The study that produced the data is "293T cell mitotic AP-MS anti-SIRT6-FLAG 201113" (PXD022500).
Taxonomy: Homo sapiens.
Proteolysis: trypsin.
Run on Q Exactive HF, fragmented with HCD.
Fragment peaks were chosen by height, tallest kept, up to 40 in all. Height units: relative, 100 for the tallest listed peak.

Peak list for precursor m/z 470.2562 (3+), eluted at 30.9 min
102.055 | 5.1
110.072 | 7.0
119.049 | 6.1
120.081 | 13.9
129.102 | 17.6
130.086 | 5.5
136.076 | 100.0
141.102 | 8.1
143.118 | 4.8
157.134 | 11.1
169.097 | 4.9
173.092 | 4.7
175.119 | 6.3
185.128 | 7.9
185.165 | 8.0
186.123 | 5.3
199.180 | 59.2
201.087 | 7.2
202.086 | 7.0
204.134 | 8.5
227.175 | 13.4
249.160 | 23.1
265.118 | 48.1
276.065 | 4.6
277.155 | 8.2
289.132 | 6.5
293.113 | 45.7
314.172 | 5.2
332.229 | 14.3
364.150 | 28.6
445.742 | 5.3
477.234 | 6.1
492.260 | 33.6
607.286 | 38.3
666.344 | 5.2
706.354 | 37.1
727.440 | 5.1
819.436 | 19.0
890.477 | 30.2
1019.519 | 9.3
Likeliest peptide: LLYEALVDC(+57.02)K(+57.02)K
Posterior probability: 0.70
Lower-ranked matches: LLYEALVDC(+57.02)KK(+57.02), 0.05; something else, 0.25
Labelled peaks under the best match: Imm-Y at 136.076; a2 at 199.180; internal-YE-CO at 265.118; internal-YE at 293.113; y4 at 607.286; y5 at 706.354; y3 at 492.260; y7 at 890.477; internal-YEA at 364.150; internal-LY-CO at 249.160; y6 at 819.436; y1-H2O at 129.102; y2 at 332.229; b2 at 227.175; internal-AL-CO at 157.134; y8 at 1019.519; internal-LY at 277.155; internal-AL at 185.128; internal-EA at 201.087; internal-LYEA at 477.234; y1-NH3 at 130.086; y7^2 at 445.742; internal-EAL at 314.172; Imm-E at 102.055; internal-EA-CO at 173.092; internal-DC(+57.02) at 276.065